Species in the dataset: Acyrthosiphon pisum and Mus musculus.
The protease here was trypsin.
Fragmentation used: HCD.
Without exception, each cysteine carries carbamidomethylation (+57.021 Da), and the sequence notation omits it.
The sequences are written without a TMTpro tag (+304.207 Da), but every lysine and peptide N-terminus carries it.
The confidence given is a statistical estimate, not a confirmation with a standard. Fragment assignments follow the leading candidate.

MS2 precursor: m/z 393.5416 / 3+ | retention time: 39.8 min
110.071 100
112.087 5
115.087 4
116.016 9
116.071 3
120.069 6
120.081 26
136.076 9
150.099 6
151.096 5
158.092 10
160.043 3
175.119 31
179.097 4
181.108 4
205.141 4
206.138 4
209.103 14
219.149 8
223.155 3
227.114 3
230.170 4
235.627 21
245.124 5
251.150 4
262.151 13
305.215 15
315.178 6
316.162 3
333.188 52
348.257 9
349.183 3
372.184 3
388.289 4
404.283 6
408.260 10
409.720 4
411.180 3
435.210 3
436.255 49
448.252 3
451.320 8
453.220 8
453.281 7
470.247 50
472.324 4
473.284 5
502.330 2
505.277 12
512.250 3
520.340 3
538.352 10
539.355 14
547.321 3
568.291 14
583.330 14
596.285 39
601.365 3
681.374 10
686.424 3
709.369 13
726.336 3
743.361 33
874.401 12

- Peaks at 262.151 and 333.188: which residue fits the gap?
  Here the gap is 71.037, a match for alanine (A) with its residue mass of 71.037.

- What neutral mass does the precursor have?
  The value is 1177.603 Da, the product of (m/z − 1.00728) and 3.

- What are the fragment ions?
  110.07 → immonium H
333.19 → y3
470.25 → y4
436.26 → b1
596.29 → b2
743.36 → y6
175.12 → y1
235.63 → y4++
305.22 → whole tag
583.33 → y5
209.10 → int. HA
568.29 → a2
262.15 → y2
709.37 → b3
681.37 → a3
408.26 → a1
158.09 → y1-NH3
453.22 → y4-NH3
315.18 → y3-H2O
245.12 → y2-NH3
112.09 → immonium R-NH3
181.11 → int. HA-CO
251.15 → int. LH
411.18 → int. CLH
726.34 → y6-NH3
227.11 → y4-NH3++
316.16 → y3-NH3
372.18 → y6++
223.16 → int. LH-CO

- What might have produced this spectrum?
  MCLHASR
Confidence in the match: 99%

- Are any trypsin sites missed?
  No.

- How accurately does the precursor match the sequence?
  The mass error is +0.8 ppm, as the calculated m/z is 393.5413.